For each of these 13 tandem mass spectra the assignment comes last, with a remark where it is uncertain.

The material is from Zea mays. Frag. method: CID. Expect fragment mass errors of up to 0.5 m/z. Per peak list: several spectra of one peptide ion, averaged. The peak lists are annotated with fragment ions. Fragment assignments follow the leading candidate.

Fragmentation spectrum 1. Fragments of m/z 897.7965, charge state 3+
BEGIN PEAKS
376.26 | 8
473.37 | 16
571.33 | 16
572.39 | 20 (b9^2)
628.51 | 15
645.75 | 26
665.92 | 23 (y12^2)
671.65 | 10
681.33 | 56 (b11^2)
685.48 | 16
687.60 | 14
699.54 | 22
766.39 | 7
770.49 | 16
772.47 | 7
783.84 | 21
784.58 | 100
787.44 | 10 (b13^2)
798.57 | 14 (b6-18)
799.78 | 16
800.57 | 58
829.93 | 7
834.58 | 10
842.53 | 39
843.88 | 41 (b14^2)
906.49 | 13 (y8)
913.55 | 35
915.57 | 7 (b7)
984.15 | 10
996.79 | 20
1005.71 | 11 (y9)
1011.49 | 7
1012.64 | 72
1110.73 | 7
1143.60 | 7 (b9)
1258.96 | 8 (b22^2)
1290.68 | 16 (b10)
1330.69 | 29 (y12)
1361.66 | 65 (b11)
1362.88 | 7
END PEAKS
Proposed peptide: [TMT6plex]-LGSEVTVVEFAPDIVPSM[Oxidation]DGEVR - highly likely, 90%
Mods: a TMT 6/10/11-plex tag on the N-terminus and oxidation on M18; Intensity explained: 36%; Cleavages seen: 8 of 22; Residues the ladder does not order: L1-V7, V8-E9, P12-D13, P16-V22

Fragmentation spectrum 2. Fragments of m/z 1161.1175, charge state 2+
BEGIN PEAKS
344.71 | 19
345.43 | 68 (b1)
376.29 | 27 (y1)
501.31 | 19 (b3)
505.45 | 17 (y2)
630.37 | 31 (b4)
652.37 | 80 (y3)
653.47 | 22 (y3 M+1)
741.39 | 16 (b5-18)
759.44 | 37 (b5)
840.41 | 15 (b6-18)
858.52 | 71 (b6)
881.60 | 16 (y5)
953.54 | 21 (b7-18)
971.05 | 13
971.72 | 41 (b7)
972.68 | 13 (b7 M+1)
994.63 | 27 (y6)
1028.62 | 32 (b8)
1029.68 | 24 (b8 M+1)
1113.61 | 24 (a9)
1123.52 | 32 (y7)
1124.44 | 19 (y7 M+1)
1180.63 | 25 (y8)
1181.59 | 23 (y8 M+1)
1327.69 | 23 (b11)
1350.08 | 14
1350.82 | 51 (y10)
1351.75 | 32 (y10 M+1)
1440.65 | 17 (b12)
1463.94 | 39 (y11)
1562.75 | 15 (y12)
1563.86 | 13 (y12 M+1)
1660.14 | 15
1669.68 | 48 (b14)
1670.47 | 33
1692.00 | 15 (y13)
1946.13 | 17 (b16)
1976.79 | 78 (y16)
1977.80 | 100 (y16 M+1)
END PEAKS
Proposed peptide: [TMT6plex]-N[Deamidated]GVEEVLGLGELNDFEK[TMT6plex] - almost certain, 99%
Mods: a TMT 6/10/11-plex tag on the N-terminus, deamidation on N1 and a TMT 6/10/11-plex tag on K17; Intensity explained: 92%; Cleavages seen: 14 of 16; Residues the ladder does not order: G2-V3, N13-D14

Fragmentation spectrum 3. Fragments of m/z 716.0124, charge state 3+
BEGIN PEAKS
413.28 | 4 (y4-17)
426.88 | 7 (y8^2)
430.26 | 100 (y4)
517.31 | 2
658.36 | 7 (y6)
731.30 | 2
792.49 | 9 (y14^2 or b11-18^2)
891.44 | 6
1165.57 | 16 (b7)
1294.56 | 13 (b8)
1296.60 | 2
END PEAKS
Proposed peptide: [TMT6plex]-FWEVVC[Carbamidomethyl]DEHGIDPTGR - highly likely, 90%
Mods: a TMT 6/10/11-plex tag on the N-terminus and carbamidomethylation on C6; Intensity explained: 93%; Cleavages seen: 4 of 15; Residues the ladder does not order: F1-D7, H9-G10, I11-D12, P13-R16

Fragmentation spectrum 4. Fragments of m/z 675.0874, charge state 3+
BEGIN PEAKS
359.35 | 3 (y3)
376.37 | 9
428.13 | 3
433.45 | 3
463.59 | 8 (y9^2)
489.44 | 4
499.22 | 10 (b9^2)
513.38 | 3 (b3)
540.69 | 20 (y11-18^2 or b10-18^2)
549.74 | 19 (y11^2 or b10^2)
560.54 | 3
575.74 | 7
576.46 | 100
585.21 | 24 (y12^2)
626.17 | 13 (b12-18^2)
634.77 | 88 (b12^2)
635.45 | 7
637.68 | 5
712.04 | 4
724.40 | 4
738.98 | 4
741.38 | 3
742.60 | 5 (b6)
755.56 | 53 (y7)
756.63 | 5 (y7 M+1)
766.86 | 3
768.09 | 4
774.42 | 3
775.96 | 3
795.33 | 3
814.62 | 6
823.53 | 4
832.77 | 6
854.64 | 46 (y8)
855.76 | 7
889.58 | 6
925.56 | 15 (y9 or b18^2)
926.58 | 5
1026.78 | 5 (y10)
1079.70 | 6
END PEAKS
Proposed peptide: [TMT6plex]-VAIASALAATAVPSLVLAR - almost certain, 99%
Mods: a TMT 6/10/11-plex tag on the N-terminus; Intensity explained: 60%; Cleavages seen: 8 of 18; Residues the ladder does not order: V1-I3, A4-A6, P13-V16, L17-R19

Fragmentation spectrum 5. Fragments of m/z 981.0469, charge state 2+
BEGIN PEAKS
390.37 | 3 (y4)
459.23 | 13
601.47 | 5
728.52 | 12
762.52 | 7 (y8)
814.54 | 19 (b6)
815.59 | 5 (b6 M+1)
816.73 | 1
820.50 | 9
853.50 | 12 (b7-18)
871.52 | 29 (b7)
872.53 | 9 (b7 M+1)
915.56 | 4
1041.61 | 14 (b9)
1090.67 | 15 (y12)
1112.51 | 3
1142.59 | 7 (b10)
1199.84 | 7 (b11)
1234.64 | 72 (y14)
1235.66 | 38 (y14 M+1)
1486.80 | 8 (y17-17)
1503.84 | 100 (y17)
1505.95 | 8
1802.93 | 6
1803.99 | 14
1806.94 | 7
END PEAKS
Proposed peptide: [TMT6plex]-IDGLVSGIGTGGTITGTGR - highly likely, 90%
Mods: a TMT 6/10/11-plex tag on the N-terminus; Intensity explained: 81%; Cleavages seen: 8 of 18; Organism: Zea mays; Residues the ladder does not order: I1-D2, G3-V5, I8-G9, G12-T15, G16-R19

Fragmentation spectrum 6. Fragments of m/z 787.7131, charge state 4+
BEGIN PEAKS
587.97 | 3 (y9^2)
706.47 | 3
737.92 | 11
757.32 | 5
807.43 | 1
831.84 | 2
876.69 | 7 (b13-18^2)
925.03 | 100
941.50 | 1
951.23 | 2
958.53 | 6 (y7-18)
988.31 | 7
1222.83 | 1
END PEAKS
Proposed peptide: [TMT6plex]-VETGVIK[TMT6plex]PGMVVTFGPTGLTTEVK[TMT6plex] - about even, 60%

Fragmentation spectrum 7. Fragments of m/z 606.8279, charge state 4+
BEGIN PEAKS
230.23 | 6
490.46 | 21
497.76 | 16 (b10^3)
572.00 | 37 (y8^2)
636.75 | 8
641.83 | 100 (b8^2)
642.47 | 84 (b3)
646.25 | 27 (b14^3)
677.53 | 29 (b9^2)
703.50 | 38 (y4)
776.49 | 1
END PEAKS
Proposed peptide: [TMT6plex]-WILHDWSDAHC[Carbamidomethyl]ATLLK[TMT6plex] - highly likely, 90%
Mods: a TMT 6/10/11-plex tag on the N-terminus, carbamidomethylation on C11 and a TMT 6/10/11-plex tag on K16; Intensity explained: 90%; Cleavages seen: 6 of 15; Organism: Zea mays; Residues the ladder does not order: W1-L3, H4-D8, C11-A12, T13-L14, L15-K16

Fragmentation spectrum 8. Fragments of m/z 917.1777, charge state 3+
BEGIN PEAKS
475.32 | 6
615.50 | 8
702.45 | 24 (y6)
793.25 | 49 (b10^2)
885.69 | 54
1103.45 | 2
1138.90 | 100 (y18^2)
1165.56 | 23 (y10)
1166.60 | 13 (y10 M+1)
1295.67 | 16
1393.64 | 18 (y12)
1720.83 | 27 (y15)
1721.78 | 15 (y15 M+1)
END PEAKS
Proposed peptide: [TMT6plex]-MIPTK[TMT6plex]PMVVETFSQYPPLGR - highly likely, 90%
Mods: a TMT 6/10/11-plex tag on the N-terminus and a TMT 6/10/11-plex tag on K5; Intensity explained: 76%; Cleavages seen: 5 of 19; Residues the ladder does not order: M1-I2, P3-K5, P6-V8, V9-E10, T11-Q14, Y15-R20

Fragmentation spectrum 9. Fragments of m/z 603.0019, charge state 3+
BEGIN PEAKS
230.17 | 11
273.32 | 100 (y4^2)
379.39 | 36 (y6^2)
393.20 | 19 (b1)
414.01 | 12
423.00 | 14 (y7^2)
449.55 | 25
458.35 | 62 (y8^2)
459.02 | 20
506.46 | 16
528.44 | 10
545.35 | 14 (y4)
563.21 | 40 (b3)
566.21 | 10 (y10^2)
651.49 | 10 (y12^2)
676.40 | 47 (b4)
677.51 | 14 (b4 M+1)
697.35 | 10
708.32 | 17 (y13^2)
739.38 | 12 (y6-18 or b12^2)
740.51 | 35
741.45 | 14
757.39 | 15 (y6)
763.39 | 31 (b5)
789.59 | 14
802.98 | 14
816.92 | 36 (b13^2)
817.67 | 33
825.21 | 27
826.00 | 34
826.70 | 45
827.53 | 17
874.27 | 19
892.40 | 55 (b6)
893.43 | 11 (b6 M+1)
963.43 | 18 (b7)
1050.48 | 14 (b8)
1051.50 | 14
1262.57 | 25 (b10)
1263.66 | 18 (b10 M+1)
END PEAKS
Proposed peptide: [TMT6plex]-YIGLSEASPDTIRR - almost certain, 99%
Mods: a TMT 6/10/11-plex tag on the N-terminus; Intensity explained: 63%; Cleavages seen: 10 of 13; Residues the ladder does not order: P9-D10, T11-R13

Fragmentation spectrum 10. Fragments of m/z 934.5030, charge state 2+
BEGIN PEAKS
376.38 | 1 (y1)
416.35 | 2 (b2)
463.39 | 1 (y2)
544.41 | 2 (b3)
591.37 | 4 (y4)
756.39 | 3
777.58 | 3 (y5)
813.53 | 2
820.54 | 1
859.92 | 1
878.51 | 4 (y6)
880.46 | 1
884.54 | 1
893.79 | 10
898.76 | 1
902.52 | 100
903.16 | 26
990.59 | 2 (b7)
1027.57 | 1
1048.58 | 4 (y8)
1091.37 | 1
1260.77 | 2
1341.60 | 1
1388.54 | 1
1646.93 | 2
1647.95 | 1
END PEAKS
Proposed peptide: [TMT6plex]-SVQM[Oxidation]EGLTWGASK[TMT6plex] - highly likely, 90%
Mods: a TMT 6/10/11-plex tag on the N-terminus, oxidation on M4 and a TMT 6/10/11-plex tag on K13; Intensity explained: 12%; Cleavages seen: 8 of 12; Residues the ladder does not order: S1-V2, M4-E5, G6-L7, G10-A11

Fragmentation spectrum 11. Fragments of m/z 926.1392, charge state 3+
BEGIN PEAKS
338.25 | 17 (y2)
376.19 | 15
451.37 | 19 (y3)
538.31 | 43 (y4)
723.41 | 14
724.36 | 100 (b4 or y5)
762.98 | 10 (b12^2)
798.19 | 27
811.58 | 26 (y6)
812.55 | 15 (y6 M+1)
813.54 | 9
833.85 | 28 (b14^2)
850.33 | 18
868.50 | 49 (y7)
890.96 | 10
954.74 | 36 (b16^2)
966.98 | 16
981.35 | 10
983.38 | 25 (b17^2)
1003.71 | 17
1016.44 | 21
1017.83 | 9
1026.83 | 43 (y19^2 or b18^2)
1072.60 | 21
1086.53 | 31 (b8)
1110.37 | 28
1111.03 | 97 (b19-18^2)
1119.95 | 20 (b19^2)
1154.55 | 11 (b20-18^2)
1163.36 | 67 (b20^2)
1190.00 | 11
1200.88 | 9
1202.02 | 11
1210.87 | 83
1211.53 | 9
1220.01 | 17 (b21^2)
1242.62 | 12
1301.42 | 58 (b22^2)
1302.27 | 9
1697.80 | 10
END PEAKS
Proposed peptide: [TMT6plex]-DYTDPPPAPLIDAAELGSWSLYR - highly likely, 90%
Mods: a TMT 6/10/11-plex tag on the N-terminus; Intensity explained: 66%; Cleavages seen: 9 of 22; Organism: Zea mays; Residues the ladder does not order: D1-A8, P9-D12, E15-L16, S18-W19

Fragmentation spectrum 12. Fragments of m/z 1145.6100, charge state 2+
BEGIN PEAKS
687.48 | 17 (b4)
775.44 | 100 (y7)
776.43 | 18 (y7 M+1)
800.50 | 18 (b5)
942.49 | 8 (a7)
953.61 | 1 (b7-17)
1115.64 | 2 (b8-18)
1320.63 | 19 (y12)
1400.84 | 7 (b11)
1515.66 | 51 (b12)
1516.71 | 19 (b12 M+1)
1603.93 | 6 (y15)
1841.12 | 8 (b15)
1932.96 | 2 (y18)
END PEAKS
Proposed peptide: [TMT6plex]-QISELGIYPAVDPLDSTSR - highly likely, 90%
Mods: a TMT 6/10/11-plex tag on the N-terminus; Intensity explained: 100%; Cleavages seen: 7 of 18; Organism: Zea mays; Residues the ladder does not order: I2-E4, G6-I7, Y8-V11, P13-D15, S16-R19

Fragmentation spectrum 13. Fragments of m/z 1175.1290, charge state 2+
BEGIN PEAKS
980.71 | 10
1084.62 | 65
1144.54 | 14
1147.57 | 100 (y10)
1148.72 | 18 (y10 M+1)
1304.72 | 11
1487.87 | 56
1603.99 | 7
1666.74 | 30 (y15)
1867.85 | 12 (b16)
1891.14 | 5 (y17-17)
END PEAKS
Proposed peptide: [TMT6plex]-VLLQDFTGVPAVVDLAC[Carbamidomethyl]M[Oxidation]R - about even, 60%